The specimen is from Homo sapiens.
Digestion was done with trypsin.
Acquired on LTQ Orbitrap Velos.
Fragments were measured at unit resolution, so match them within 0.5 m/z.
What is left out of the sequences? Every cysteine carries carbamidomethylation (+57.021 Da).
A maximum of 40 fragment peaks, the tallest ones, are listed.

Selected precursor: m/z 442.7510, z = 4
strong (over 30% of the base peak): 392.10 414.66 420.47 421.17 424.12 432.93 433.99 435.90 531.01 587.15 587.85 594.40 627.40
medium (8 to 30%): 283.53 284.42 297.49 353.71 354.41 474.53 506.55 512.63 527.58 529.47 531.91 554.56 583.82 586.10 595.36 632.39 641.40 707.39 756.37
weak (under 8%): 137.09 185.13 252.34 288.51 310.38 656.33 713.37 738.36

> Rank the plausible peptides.
NK[+8.0142]ETLIIEPEK[+8.0142]NASR[+10.0083] (confidence 0.99)

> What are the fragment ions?
y1: 185.13
y5(2+) or b5(2+): 297.49
b6(2+): 354.41
y10(2+): 587.85
b5: 594.40
b5+i: 595.36
b11(2+): 656.33
b6: 707.39
b12(2+): 713.37

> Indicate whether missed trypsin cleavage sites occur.
None.

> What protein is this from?
Protein phosphatase 1 regulatory subunit 12A (PPP1R12A, O14974), residues 319 to 333.

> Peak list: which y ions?
y1 and y10.